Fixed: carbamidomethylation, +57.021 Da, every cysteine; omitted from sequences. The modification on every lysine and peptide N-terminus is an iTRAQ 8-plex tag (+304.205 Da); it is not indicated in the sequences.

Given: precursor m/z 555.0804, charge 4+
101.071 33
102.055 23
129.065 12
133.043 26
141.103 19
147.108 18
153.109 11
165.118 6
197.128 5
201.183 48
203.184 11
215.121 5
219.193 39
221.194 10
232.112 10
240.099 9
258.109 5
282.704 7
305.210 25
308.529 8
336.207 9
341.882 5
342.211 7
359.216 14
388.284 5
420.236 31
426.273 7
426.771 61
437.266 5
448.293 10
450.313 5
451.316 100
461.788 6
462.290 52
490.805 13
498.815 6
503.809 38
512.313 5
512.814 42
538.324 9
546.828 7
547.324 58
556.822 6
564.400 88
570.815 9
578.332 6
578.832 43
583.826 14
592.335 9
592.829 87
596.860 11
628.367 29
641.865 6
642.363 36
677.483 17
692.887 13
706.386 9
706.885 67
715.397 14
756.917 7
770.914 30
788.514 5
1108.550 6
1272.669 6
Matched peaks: y1 at 451.316, y2 at 564.400, y2²⁺ at 282.704, y3 at 677.483, b1 at 420.236, b2²⁺ at 426.771, b3²⁺ at 462.290, b4²⁺ at 512.814, b5²⁺ at 592.829, b6²⁺ at 642.363, b7²⁺ at 706.885, b8²⁺ at 770.914, y4-NH3 at 788.514, b4-H2O²⁺ at 503.809, b5-H2O²⁺ at 583.826, EQ-H2O internal at 240.099, EQ internal at 258.109, Imm-Q at 101.071, Imm-E at 102.055, Imm-C(cam) at 133.043, cleaved tag at 305.210
Rank 1: DKATCVEQILK
Confidence: secure, 99%
Modifications: only the fixed ones; Formula: C76[13C]21H169N24[15N]3O28S; Calculated mass: 2216.2967 Da; Matched intensity: 59%; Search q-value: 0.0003

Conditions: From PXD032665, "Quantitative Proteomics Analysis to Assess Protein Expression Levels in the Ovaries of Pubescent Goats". The sample comes from Capra hircus. Sample details: strain: Anhui white goat; material: ovary; itraq mix: prepubertal and pubertal ovaries. Proteolytic enzyme: trypsin. The measurements were made on Q Exactive HF.